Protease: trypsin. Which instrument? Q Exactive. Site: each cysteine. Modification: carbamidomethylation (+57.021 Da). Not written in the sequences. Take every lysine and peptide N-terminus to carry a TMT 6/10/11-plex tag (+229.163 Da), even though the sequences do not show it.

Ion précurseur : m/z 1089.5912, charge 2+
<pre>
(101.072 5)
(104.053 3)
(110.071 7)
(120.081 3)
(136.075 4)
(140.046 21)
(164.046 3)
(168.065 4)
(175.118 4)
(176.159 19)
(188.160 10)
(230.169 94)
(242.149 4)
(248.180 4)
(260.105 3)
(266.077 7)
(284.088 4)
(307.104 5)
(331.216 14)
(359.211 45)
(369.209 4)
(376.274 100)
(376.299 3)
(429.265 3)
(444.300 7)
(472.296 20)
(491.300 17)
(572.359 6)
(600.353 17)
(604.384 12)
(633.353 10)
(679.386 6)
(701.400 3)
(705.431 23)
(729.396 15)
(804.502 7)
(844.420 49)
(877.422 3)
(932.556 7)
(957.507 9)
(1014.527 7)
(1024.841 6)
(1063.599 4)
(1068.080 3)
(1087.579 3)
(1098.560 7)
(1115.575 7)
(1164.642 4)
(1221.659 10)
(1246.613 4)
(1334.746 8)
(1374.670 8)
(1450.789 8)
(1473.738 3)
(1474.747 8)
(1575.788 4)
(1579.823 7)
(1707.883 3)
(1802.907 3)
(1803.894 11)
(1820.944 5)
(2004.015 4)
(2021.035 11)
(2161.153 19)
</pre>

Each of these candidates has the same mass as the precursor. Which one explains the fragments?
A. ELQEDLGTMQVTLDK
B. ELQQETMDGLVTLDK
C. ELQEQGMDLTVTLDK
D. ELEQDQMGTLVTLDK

Best fit: A

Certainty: firm
Assigned peaks: imm(M) (104.053); cleaved tag (230.169); int. LQ (242.149); int. MQ (260.105); a1+ (331.216); b1+ (359.211); y1+ (376.274); a2+ (444.300); b2+ (472.296); y2+ (491.300); a3+ (572.359); b3+ (600.353); y3+ (604.384); a4+ (701.400); y4+ (705.431); b4+ (729.396); y5+ (804.502); b5+ (844.420); y6+ (932.556); b6+ (957.507); b7+ (1014.527); y7+ (1063.599); a8+ (1087.579); b8+ (1115.575); y8+ (1164.642); y9+ (1221.659); b9+ (1246.613); y10+ (1334.746); b10+ (1374.670); b11+ (1473.738); b14+ (1802.907)